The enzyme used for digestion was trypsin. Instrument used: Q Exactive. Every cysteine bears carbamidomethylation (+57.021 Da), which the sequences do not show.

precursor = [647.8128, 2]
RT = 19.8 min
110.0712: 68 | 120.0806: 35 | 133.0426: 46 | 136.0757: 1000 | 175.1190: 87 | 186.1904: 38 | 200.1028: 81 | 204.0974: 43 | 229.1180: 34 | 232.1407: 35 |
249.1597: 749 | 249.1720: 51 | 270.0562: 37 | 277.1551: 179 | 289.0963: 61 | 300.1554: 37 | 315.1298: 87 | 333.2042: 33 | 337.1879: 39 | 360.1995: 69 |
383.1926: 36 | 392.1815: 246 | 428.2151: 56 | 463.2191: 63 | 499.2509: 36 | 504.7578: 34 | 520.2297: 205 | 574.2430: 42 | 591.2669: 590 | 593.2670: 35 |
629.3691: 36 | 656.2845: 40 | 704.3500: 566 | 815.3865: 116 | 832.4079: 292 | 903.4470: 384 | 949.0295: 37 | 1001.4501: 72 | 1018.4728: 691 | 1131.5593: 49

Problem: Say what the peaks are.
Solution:
m/z 175.1190: y1
m/z 232.1407: y2
m/z 360.1995: y3
m/z 520.2297: y4
m/z 832.4079: y7
m/z 903.4470: y8
m/z 1018.4728: y9
m/z 1131.5593: y10
m/z 277.1551: b2
m/z 392.1815: b3
m/z 463.2191: b4
m/z 815.3865: y7-NH3
m/z 1001.4501: y9-NH3
m/z 249.1597: a2
m/z 200.1028: internal AQ
m/z 229.1180: internal LD
m/z 289.0963: internal CQ
m/z 300.1554: internal LDA
m/z 315.1298: internal DAQ
m/z 428.2151: internal LDAQ
m/z 133.0426: Imm-C(cam)
m/z 136.0757: Imm-Y

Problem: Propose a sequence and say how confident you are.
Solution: {"YLDAQLACQGR": "99%"}

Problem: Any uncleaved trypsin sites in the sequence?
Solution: No, none.